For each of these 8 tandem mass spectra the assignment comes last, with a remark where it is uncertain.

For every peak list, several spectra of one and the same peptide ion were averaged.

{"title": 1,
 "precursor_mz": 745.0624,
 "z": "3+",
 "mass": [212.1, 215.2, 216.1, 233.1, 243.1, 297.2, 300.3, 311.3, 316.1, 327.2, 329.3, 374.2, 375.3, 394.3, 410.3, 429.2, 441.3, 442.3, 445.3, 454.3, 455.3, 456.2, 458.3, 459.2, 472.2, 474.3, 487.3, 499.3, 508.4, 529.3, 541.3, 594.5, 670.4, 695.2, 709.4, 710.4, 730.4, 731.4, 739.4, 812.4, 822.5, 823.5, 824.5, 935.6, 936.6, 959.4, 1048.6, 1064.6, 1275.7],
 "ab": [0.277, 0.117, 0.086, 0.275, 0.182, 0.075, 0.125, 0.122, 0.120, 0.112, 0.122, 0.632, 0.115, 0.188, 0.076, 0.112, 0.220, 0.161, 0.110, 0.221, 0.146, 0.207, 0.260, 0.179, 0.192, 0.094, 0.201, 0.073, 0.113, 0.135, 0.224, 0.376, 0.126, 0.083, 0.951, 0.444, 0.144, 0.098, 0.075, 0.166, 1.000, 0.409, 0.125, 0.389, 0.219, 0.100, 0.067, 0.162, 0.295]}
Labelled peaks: 822.5 = y_8+ | 709.4 = y_7+ | 374.2 = b_3+ | 710.4 = y_7+ isotope | 823.5 = y_8+ isotope | 935.6 = y_9+ | 594.5 = y_6+ | 1275.7 = y_12+ | 233.1 = a_2+ | 936.6 = y_9+ isotope | 487.3 = b_4+ | 243.1 = b_2-H2O+ | 1064.6 = y_10+ | 730.4 = b_7+ | 300.3 = y_3-NH3+ | 375.3 = b_3+ isotope | 959.4 = b_18++ | 739.4 = parent-H2O+++
Proposed peptide: EMLIADGIDPNELLN[Deamidated]SL[Label:13C(6)]AAVK, 0.90

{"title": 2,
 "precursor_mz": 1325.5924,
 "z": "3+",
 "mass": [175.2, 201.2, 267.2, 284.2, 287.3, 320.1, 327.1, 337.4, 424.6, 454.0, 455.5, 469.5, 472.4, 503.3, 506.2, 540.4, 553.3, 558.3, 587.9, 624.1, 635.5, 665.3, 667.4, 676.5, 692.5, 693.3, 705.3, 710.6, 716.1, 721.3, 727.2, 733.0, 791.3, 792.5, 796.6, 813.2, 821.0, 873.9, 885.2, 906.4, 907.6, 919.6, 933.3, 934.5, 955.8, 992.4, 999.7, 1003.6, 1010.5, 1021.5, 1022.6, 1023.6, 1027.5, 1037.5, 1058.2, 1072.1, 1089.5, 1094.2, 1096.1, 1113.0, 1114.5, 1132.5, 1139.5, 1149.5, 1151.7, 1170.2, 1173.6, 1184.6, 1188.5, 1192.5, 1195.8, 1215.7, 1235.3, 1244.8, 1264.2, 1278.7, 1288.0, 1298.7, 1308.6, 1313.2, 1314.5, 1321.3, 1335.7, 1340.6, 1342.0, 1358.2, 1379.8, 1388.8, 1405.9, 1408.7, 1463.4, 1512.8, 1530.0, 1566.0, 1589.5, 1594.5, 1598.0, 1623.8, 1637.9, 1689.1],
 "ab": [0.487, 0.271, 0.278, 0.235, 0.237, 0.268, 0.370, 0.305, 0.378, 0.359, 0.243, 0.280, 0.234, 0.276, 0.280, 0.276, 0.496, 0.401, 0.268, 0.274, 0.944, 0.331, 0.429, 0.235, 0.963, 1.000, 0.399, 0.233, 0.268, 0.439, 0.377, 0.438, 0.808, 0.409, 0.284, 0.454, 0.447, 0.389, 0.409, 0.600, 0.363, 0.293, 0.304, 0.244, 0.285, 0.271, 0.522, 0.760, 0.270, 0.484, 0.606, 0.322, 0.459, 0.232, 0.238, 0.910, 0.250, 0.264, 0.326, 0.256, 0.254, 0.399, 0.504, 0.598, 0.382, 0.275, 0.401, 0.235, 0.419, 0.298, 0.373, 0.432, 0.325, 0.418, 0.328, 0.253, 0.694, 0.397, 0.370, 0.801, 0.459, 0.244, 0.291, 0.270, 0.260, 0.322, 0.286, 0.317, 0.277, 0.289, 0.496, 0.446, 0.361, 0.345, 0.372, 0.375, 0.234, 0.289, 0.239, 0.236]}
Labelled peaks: 692.5 = y_6+ | 635.5 = y_5+ | 791.3 = y_7+ | 906.4 = y_8+ | 1149.5 = y_10+ | 175.2 = y_1+ | 1021.5 = y_9+ | 907.6 = y_8+ isotope | 1192.5 = b_10-NH3+ | 503.3 = b_4+ | 1278.7 = b_11-H2O+ | 1184.6 = b_21-H2O++
Proposed peptide: QFQVFSEQNTSSYSAEPQLDVNYYQN[Deamidated]DVGPFDTR, 0.90

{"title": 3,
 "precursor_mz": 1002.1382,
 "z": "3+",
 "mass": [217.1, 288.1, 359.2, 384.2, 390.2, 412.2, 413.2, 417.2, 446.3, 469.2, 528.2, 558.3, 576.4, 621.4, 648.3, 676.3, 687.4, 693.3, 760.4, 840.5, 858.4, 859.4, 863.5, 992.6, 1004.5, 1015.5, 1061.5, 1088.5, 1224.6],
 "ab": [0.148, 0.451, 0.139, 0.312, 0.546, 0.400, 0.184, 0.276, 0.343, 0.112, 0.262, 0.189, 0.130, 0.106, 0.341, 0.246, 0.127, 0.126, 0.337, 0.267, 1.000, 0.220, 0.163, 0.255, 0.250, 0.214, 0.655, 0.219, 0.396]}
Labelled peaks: 1061.5 = y_10+ | 390.2 = b_3+ | 1224.6 = y_11+ | 446.3 = y_4+ | 760.4 = y_7+ | 840.5 = y_8-NH3+ | 992.6 = b_9+ | 1004.5 = y_9+ | 1088.5 = b_10-NH3+ | 558.3 = b_5+ | 863.5 = b_8+ | 687.4 = b_6-H2O+ | 469.2 = b_4-H2O+
Proposed peptide: NKFPAFTGELPN[Deamidated]GDQYYGFPAENDALK, 0.90

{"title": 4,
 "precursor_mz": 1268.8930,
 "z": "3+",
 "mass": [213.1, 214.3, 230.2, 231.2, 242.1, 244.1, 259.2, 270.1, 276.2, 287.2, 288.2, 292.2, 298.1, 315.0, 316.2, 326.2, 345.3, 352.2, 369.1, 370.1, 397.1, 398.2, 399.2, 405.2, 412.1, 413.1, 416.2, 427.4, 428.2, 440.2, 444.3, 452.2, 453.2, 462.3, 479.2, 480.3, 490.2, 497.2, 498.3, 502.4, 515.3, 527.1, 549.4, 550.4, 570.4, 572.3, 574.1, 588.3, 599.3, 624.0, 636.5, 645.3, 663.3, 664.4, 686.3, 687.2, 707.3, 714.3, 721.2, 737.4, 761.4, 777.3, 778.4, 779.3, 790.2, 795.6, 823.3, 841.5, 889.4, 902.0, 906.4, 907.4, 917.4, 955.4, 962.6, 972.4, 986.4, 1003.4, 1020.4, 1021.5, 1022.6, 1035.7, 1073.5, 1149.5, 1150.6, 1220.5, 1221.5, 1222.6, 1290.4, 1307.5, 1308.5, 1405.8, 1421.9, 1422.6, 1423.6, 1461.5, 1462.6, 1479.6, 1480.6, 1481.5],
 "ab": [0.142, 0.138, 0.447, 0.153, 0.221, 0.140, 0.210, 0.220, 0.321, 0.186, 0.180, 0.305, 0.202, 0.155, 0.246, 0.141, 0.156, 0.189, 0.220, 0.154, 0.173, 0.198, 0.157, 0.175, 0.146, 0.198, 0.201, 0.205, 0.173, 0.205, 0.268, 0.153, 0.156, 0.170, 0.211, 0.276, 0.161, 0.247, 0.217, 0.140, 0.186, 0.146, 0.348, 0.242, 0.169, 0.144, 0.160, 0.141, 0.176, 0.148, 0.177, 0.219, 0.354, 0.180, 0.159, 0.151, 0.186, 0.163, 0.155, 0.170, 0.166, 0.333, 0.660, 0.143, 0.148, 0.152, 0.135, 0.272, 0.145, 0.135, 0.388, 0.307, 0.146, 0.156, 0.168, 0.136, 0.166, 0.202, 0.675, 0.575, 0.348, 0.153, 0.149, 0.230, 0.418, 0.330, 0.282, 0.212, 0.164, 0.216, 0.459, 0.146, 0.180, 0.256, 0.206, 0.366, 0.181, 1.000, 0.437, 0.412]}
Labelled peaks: 1479.6 = y_13+ | 778.4 = y_6+ | 1308.5 = y_11+ | 1480.6 = y_13+ isotope | 1150.6 = y_9+ | 663.3 = y_5+ | 549.4 = y_4+ | 276.2 = y_2+ | 444.3 = y_3-H2O+ | 1422.6 = y_12+ | 270.1 = b_3-H2O+ | 645.3 = y_5-H2O+ | 259.2 = y_2-NH3+ | 1423.6 = y_12+ isotope | 416.2 = b_4+ | 398.2 = b_4-H2O+ | 515.3 = b_5+ | 664.4 = y_5+ isotope | 599.3 = b_6-NH3+ | 462.3 = y_3+ | 761.4 = y_6-NH3+ | 714.3 = b_7-NH3+ | 1073.5 = b_10+ | 779.3 = y_6+ isotope | 972.4 = b_9+
Proposed peptide: GETQVTDQLTGYGQWEYQIQGNSAENEN[Deamidated]NSWTR, 0.50; alternatively GETQVTDQLTGYGQWEYQIQGNSAEN[Deamidated]ENNSWTR, 0.25; alternatively GETQVTDQLTGYGQWEYQIQGNSAENENN[Deamidated]SWTR, 0.15; alternatively GETQVTDQLTGYGQWEYQIQGN[Deamidated]SAENENNSWTR, 0.05
Localization is not certain.

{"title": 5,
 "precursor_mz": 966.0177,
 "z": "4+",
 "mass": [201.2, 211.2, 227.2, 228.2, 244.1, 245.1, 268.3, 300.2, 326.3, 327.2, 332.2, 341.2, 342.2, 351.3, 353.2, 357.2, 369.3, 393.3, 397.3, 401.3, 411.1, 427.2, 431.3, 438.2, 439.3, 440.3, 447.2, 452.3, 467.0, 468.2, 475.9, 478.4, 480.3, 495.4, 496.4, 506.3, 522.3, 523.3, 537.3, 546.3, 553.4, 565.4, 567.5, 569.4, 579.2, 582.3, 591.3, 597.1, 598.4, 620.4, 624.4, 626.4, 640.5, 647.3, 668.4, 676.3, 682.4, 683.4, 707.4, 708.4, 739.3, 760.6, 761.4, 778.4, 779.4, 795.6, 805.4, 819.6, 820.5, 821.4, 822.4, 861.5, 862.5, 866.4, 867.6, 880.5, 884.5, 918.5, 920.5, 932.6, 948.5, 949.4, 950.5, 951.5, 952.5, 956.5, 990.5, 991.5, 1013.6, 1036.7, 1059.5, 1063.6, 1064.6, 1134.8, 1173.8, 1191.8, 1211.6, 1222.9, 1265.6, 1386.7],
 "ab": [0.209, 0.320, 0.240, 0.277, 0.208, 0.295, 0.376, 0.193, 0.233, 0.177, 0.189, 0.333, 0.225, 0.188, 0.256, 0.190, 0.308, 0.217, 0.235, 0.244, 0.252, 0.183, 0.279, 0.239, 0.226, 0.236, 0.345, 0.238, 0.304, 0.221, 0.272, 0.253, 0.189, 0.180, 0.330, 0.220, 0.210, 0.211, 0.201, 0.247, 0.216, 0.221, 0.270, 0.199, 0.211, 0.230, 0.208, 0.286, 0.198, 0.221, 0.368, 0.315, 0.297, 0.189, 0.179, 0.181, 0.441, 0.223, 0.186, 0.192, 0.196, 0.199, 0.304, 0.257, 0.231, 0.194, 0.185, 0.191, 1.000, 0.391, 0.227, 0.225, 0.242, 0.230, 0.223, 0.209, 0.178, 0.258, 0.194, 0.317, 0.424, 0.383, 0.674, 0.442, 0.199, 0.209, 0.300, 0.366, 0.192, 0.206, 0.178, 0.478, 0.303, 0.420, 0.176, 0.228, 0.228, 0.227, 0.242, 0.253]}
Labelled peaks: 950.5 = b_11+ | 1063.6 = b_12+ | 951.5 = b_11+ isotope | 1064.6 = b_12+ isotope | 228.2 = a_3+ | 475.9 = b_11++ | 778.4 = b_9+ | 440.3 = b_10++ | 861.5 = b_20++ or b_10-H2O+ | 620.4 = b_7+ | 506.3 = b_5+ | 393.3 = b_4+ | 707.4 = b_8+
Proposed peptide: AIAHLGGSATAIFPAGGATGEHL[Label:13C(6)]VSLLADENVPVATVEAK, 0.90

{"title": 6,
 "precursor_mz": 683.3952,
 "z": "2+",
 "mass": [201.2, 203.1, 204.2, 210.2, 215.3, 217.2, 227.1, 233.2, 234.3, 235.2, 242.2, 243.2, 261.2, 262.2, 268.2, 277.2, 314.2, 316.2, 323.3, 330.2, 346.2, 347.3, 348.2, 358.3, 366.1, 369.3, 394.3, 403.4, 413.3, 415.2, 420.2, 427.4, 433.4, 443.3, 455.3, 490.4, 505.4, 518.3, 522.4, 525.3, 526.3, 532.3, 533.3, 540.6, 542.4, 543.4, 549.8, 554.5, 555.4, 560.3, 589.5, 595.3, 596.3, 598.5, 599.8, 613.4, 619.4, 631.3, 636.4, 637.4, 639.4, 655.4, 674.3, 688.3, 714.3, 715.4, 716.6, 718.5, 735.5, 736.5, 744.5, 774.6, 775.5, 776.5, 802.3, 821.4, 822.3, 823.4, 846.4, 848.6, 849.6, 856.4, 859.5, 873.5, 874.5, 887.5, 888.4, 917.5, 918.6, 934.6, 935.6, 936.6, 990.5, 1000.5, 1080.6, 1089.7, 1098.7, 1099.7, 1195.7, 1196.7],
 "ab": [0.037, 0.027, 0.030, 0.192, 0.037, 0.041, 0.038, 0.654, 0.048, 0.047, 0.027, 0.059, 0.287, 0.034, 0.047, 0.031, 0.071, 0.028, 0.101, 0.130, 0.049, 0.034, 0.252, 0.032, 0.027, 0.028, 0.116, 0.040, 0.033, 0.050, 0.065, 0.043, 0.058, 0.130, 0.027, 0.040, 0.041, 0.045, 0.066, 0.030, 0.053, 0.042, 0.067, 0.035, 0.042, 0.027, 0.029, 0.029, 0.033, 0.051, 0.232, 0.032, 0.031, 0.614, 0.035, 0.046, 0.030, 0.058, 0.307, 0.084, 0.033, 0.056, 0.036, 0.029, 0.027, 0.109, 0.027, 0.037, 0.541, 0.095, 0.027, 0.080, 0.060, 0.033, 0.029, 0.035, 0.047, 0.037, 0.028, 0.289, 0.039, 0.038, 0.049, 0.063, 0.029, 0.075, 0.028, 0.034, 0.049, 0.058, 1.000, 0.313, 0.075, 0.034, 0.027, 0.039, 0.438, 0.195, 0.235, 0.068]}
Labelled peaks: 935.6 = y_9+ | 598.5 = y_11++ | 735.5 = y_7+ | 1098.7 = y_10+ | 936.6 = y_9+ isotope | 636.4 = y_6+ | 848.6 = y_8+ | 1195.7 = y_11+ | 589.5 = y_11-H2O++ | 1099.7 = y_10+ isotope | 394.3 = y_4+ | 323.3 = y_3+ | 736.5 = y_7+ isotope | 637.4 = y_6+ isotope | 1196.7 = y_11+ isotope | 522.4 = y_5+ | 631.3 = b_6+ | 918.6 = y_9-NH3+ | 268.2 = b_3+ | 613.4 = b_6-H2O+ | 518.3 = b_5+ | 490.4 = a_5+ | 849.6 = y_8+ isotope | 718.5 = y_7-NH3+ | 413.3 = b_4-H2O+ | 204.2 = y_2+ | 619.4 = y_6-NH3+
Proposed peptide: GLPYSIVNQAL[Label:13C(6)]GK, 0.99

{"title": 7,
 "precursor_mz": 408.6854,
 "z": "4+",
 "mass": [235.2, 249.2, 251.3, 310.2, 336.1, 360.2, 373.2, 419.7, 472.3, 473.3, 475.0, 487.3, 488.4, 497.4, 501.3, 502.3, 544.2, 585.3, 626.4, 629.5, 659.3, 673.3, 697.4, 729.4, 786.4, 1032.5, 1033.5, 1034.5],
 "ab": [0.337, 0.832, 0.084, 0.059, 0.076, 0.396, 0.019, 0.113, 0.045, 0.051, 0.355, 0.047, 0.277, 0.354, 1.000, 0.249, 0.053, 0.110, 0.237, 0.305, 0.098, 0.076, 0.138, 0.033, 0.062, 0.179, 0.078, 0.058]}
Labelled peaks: 249.2 = y_4++ | 360.2 = y_3+ | 497.4 = y_4+ | 488.4 = y_8++ | 626.4 = y_5+ | 1032.5 = y_9+ | 697.4 = y_6+ | 419.7 = y_11+++ | 585.3 = y_10++ | 1033.5 = y_9+ isotope | 729.4 = b_13++
Proposed peptide: LN[Deamidated]FSHGDYAEHGQR, 0.99

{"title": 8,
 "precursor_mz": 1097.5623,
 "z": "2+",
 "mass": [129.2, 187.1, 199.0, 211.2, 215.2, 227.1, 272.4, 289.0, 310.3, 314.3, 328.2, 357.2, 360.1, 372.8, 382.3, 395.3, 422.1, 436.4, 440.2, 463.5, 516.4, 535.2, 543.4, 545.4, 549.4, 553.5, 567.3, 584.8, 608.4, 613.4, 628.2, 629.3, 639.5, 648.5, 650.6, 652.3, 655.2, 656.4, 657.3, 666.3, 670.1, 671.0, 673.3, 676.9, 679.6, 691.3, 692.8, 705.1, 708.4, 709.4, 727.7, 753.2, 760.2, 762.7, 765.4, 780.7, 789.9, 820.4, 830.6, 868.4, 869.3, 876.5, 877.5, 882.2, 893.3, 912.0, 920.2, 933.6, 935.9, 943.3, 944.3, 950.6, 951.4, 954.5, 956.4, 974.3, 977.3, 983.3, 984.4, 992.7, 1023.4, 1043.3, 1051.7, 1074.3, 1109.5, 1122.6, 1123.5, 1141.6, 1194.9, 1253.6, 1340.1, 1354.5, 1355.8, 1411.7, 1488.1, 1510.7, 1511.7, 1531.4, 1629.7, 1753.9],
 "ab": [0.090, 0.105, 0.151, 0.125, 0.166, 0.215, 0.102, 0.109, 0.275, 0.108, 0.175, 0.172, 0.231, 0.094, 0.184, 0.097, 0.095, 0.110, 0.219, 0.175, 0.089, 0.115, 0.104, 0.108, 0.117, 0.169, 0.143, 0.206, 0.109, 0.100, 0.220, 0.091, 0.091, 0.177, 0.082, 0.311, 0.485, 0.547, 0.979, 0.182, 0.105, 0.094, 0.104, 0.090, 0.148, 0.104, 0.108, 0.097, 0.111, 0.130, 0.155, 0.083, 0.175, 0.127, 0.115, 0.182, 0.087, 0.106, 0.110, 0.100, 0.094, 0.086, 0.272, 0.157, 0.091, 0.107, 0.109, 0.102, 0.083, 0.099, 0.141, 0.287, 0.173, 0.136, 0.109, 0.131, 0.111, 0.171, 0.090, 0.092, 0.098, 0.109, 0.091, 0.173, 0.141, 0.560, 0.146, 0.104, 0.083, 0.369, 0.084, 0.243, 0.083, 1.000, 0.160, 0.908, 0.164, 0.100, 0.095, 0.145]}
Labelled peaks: 1411.7 = y_15+ | 1510.7 = y_16+ | 1122.6 = y_12+ | 656.4 = a_7+ | 1253.6 = y_13+ | 950.6 = y_10+ | 310.3 = b_3-H2O+ | 877.5 = y_19++ | 1354.5 = y_14+ | 360.1 = y_4+ | 227.1 = b_2+ | 666.3 = b_7-H2O+ | 328.2 = b_3+ | 951.4 = y_10+ isotope | 1511.7 = y_16+ isotope | 1123.5 = y_12+ isotope | 1753.9 = y_19+ | 567.3 = b_6-H2O+ | 765.4 = b_8-H2O+ | 708.4 = y_7+ | 691.3 = y_7-NH3+ | 893.3 = y_9+ | 876.5 = y_9-NH3+
Proposed peptide: IITIGSVVGTMGN[Deamidated]GGQANYAAAK, 0.80; alternatively IITIGSVVGTMGNGGQAN[Deamidated]YAAAK, 0.15
Localization is not certain.

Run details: The sample derives from Escherichia coli. Note that fragmentation was by HCD. Low-resolution MS/MS; allow 0.5 m/z on fragment masses.